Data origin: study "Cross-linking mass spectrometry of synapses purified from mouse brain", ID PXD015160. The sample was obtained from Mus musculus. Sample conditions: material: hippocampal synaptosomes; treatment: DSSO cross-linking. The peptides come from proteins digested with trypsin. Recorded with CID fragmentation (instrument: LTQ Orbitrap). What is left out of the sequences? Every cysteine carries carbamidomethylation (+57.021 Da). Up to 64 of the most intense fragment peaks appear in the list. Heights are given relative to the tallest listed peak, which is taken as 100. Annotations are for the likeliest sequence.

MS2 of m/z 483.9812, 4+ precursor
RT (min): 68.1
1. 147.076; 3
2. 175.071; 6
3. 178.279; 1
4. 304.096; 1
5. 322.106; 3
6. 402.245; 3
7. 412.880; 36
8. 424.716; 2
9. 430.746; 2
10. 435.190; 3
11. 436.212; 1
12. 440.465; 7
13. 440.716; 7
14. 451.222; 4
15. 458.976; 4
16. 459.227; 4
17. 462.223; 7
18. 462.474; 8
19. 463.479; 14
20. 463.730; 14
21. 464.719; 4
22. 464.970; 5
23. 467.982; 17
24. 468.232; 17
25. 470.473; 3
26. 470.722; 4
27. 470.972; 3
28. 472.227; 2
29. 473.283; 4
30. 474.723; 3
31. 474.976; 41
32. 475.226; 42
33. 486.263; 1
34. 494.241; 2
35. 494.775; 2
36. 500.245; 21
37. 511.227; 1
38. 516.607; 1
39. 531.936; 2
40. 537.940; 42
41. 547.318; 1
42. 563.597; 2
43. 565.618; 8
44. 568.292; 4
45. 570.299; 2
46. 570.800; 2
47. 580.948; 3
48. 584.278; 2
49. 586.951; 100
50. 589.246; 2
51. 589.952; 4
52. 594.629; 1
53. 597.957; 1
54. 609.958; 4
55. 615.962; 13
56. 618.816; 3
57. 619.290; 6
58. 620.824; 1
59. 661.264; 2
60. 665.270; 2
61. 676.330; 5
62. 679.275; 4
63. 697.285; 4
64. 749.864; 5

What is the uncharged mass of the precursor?
M = (m/z − 1.00728) × 4 = 1931.896 Da.

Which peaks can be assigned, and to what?
147.08: a2; 175.07: b2; 304.10: b3-H2O; 322.11: b3; 402.25: y3; 412.88: y10^3; 430.75: y7^2; 435.19: b4; 440.47: y14^4; 440.72: y14^4 iso1; 451.22: y11^3; 462.22: y15^4; 462.47: y15^4 iso1; 467.98: parent-CH4SO^4; 468.23: parent-CH4SO^4 iso1; 473.28: y4; 486.26: y8-NH3^2; 494.78: y8^2; 500.25: y12^3; 511.23: b13^3; 537.94: y13^3; 568.29: y9^2; 586.95: y14^3; 615.96: y15^3; 618.82: y10^2; 665.27: b11-H2O^2; 676.33: y11^2; 679.28: b6-H2O; 697.29: b6; 749.86: y12^2

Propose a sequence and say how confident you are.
{"SSM(ox)LFDTM(ox)QHHLALNR": "99%"}